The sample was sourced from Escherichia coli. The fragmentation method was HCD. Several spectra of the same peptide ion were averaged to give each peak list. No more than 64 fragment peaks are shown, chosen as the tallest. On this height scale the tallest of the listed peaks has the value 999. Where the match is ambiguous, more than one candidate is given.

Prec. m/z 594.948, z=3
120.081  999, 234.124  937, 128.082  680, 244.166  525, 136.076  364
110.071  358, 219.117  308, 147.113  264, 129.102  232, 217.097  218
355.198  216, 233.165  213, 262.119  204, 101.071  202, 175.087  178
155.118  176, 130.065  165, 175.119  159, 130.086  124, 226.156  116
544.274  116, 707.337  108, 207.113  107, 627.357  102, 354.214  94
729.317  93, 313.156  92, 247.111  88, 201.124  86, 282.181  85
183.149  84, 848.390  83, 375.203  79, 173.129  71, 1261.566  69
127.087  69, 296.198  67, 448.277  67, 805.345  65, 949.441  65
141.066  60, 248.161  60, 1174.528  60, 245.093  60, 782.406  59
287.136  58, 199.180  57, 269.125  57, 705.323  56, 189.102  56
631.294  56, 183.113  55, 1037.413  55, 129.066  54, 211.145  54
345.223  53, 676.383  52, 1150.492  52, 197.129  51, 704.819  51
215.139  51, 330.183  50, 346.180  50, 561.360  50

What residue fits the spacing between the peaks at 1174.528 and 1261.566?
With a residue mass of 87.032, serine (S) matches the gap of 87.038.

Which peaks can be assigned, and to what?
147.11  y1
244.17  y2
729.32  y6
1174.53  y11
1261.57  y12
631.29  y12++
704.82  y13++
262.12  b2
375.20  b3
129.10  y1-H2O
130.09  y1-NH3
226.16  y2-H2O
354.21  y3-H2O
355.20  y3-NH3
245.09  b2-NH3
234.12  a2
173.13  internal TV-CO
183.11  internal TV-H2O
201.12  internal TV
101.07  immonium Q
120.08  immonium F
136.08  immonium Y
705.32  y13++ iso1

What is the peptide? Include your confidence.
NFIFSSSATVYGDQPK + a sodium ion in place of a proton (+21.982 Da) (site open)
Confidence: secure

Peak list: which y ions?
y1, y2, y6, y11, y12 and y13.

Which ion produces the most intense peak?
m/z: 120.081 | Ion: immonium F | Description: the immonium ion of phenylalanine